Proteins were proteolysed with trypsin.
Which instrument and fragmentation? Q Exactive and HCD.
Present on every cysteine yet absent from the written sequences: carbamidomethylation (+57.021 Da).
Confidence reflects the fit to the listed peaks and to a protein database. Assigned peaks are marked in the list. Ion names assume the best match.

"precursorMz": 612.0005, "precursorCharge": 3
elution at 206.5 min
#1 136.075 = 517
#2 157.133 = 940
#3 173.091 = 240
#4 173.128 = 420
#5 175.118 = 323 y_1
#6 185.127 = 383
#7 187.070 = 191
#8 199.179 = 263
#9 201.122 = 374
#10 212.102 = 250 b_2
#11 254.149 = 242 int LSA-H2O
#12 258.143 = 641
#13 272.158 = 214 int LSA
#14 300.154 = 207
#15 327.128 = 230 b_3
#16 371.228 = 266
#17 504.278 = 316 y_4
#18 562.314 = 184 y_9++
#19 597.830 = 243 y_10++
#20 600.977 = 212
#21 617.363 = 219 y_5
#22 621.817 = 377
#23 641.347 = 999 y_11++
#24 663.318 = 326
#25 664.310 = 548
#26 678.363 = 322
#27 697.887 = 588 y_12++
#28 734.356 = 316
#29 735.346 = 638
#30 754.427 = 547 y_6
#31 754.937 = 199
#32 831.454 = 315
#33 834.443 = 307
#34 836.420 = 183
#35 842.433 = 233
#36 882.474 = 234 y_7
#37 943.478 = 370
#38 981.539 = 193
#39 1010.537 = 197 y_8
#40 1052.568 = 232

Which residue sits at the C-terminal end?
It is arginine (R).

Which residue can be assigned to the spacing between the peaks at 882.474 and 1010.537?
The residue mass of glutamine (Q) is 128.059, which matches the gap of 128.063.

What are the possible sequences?
NPDLLSAIQQHISIER
Estimated confidence: 99%
Alternative assignments: none

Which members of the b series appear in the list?
b2 and b3.

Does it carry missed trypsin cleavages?
Zero missed sites.